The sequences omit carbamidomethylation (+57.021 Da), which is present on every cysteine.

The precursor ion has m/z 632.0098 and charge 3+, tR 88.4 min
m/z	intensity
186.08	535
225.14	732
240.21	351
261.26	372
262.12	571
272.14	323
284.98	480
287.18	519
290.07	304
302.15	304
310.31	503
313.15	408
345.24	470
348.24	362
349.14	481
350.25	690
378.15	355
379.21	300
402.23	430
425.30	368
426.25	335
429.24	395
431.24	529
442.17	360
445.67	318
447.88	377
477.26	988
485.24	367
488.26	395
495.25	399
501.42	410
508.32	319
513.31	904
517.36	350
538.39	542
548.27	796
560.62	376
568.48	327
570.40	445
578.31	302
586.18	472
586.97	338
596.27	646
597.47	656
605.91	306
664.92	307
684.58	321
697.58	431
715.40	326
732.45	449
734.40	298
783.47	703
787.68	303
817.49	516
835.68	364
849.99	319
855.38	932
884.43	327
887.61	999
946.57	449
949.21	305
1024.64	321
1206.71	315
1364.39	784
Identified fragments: y8 at 887.61 | y9 at 1024.64 | y14++ at 732.45 | y17++ at 855.38 | b2 at 186.08 | b5 at 431.24 | b13++ at 596.27
Rank 1: ANGSTVAVGIHPSNVEITK
ID confidence: 90%
Modified residues: none
Monoisotopic mass: 1892.9956 Da
Intensity explained: 15%
Bonds covered: 5 of 18
Measured neutral mass: 1893.008 Da
Stretches of unproven order: A1-N2, G3-T5, V6-I10, P12-S13, N14-K19

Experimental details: The sample derives from Leishmania donovani. Deep proteome profiling of Leishmania donovani HU3 promastigotes used for proteogenomic re-annotation of the genome, including new protein-coding genes, N-terminal extensions and post-translational modifications. A single cultured sample was digested by different procedures (S-Trap or in-gel, trypsin or chymotrypsin) and analysed by LC-MS/MS; there are no experimental groups. Conditions of this sample: strain: HU3; material: promastigote cells; time: mid-logarithmic growth phase; medium: RPMI with 10% fetal bovine serum and hemin. Digestion: trypsin. Recorded on LTQ Orbitrap Velos. Fragment m/z values are accurate only to about 0.5.